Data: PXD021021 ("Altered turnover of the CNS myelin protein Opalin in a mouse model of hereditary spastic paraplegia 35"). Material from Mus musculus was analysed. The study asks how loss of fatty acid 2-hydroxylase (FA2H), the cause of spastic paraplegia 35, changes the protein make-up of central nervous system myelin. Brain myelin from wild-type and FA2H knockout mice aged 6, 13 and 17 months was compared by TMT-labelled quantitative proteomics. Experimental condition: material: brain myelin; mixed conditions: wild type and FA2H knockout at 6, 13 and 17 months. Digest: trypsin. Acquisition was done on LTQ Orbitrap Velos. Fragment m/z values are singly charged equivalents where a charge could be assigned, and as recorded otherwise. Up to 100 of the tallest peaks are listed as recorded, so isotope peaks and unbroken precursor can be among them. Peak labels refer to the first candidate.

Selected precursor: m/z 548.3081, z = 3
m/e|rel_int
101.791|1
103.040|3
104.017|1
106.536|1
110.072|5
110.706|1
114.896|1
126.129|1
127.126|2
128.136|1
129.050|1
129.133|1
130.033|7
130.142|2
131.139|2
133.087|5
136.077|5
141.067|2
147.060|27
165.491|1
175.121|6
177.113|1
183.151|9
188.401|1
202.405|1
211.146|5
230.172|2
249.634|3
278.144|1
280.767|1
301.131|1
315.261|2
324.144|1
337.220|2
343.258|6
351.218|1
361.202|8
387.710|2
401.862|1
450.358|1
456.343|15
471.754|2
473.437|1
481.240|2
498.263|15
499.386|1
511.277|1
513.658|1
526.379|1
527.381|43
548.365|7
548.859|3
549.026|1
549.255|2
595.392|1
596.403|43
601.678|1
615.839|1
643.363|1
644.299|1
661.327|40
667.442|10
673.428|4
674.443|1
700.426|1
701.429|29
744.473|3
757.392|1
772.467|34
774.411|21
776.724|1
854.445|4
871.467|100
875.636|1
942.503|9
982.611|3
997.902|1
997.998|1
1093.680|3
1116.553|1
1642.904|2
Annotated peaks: 175.121 = y1 +R, 361.202 = y2 +W, 498.263 = y3 +H, 249.634 = y3 2+, 661.327 = y4 +Y, 774.411 = y5 +L, 387.710 = y5 2+, 871.467 = y6 +P, 942.503 = y7 +A, 471.754 = y7 2+, 1116.553 = y8 +C(pam), 343.258 = b1 +(tmt)-I, 456.343 = b2 +L, 527.381 = b3 +A, 701.429 = b4 +C(pam), 772.467 = b5 +A, 982.611 = b7 +PL, 481.240 = y3-NH3, 644.299 = y4-NH3, 757.392 = y5-NH3, 854.445 = y6-NH3, 315.261 = a1, 499.386 = a3, 744.473 = a5, 183.151 = int PL-CO, 211.146 = int PL, 301.131 = int YH, 110.072 = imm(H), 136.077 = imm(Y), 230.172 = intact tag, 126.129 = tag reporter, 127.126 = tag reporter, 128.136 = tag reporter, 129.133 = tag reporter, 130.142 = tag reporter, 131.139 = tag reporter
Rank 1: (tmt)-ILAC(pam)APLYHWR [firm]
Chemical formula: C75[13C]4H120N19[15N]O16S
Calculated monoisotopic mass: 1641.9016 Da
Precursor error: +0.5 ppm
Intensity explained: 72%
Cleavages seen: 10 of 10